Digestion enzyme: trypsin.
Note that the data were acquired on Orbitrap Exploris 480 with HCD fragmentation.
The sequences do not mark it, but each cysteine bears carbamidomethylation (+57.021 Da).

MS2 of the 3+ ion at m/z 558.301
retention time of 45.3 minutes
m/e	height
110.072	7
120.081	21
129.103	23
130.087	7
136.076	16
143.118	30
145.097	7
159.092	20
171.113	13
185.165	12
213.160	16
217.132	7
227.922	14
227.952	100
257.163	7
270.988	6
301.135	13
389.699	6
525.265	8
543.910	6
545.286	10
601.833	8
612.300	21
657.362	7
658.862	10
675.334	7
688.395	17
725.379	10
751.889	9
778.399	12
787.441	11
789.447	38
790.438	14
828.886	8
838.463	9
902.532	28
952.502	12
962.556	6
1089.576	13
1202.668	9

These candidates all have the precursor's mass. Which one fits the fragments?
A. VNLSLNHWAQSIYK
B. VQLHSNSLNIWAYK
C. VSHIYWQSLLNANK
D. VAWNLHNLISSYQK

Best fit: D
b and y ions with a match: 0 for A, 0 for B, 0 for C and 12 for D.

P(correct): 99%
Marked peaks: 110.072 -> H immonium | 129.103 -> y1-H2O | 130.087 -> y1-NH3 | 136.076 -> Y immonium | 143.118 -> a2 | 159.092 -> W immonium | 171.113 -> b2 | 257.163 -> y2-H2O | 525.265 -> y4 | 545.286 -> y9²⁺ | 601.833 -> y10²⁺ | 612.300 -> y5 | 658.862 -> y11²⁺ | 725.379 -> y6 | 751.889 -> y12²⁺ | 778.399 -> y13-H2O²⁺ | 838.463 -> y7 | 952.502 -> y8 | 1089.576 -> y9 | 1202.668 -> y10